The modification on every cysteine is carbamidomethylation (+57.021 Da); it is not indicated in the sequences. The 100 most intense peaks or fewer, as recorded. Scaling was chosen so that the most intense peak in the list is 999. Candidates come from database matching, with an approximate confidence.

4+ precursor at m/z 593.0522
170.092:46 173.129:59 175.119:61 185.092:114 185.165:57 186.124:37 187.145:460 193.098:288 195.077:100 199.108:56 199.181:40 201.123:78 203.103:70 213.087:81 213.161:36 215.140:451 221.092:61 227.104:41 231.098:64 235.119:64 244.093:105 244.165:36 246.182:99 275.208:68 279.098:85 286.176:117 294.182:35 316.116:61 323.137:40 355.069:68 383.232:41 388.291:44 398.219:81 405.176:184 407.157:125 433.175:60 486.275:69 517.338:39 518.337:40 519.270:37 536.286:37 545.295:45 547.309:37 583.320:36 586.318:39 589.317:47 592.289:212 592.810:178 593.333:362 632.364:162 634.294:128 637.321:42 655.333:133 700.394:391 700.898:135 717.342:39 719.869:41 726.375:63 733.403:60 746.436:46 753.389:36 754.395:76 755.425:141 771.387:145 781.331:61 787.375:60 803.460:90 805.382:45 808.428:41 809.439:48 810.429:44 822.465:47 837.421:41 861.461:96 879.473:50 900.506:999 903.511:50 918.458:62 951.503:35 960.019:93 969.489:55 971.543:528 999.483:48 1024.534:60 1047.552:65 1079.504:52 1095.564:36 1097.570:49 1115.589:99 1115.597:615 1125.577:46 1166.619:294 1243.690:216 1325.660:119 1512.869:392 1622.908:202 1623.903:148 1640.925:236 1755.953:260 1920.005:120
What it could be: {"ETGYYDQLGVKPDASLDEIKK": "99%"}
Modifications: none | Formula: C105H165N25O37 | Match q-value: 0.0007 | Source protein: DnaJ homolog subfamily A member 1 (dnaja, A0A8M9PNG1) | Species: Danio rerio | Order taken from the database: E1-T2, G3-Y4, G9-V10, P12-D13, A14-L16
Peak labels: a2 = 203.103 | b2-H2O = 213.087 | b2 = 231.098 | y2 = 275.208 | y3 = 388.291 | YDQ internal = 407.157 | b4-H2O = 433.175 | y4 = 517.338 | y5 = 632.364 | y13^2 = 700.394 | y13^2+i = 700.898 | y8 = 903.511 | y17-NH3^2 = 951.503 | y17^2 = 960.019 | y10 = 1115.597 | y11 = 1243.690 | y14 = 1512.869 | y15-H2O = 1622.908 | y15-H2O+i = 1623.903 | y15 = 1640.925 | y16 = 1755.953

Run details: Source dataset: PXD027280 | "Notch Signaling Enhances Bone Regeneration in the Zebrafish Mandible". The sample analysed here came from Danio rerio. Sample conditions: material: regenerating mandible tissue. The enzyme used for digestion was trypsin. Run on Q Exactive HF. Fragment peaks have been charge-reduced to 1+ wherever their charge could be determined.